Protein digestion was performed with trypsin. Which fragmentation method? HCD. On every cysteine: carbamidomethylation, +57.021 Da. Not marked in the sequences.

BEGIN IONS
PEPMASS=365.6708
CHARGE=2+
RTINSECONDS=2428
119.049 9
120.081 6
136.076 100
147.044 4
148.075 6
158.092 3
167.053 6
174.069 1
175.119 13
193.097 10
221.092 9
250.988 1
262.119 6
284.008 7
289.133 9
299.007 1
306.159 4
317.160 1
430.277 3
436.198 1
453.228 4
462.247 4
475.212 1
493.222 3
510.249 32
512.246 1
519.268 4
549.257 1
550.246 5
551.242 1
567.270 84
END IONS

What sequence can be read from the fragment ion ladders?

The precursor, m/z 365.6708 with charge state 2+, has neutral mass 729.327 Da.

Start at 19.018 (water plus a proton) and follow the y series from the C-terminus:
y1 175.119: +156.101 = R
y2 306.159: +131.040 = M
y3 453.228: +147.069 = F
y4 510.249: +57.021 = G
y5 567.270: +57.021 = G
Going from the last y ion to the whole peptide (MH+): 163.06 = Y

The sequence assigned to this spectrum is YGGFMR, and its computed mass is 729.327 Da.

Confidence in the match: very strong
Assignments: Imm-F (120.08), Imm-Y (136.08), y1-17 (158.09), y1 (175.12), a2 (193.10), b2 (221.09), internal GGF (262.12), y2-17 (289.13), y2 (306.16), y3-17 (436.20), y3 (453.23), y4-17 (493.22), y4 (510.25), y5-17 (550.25), y5 (567.27)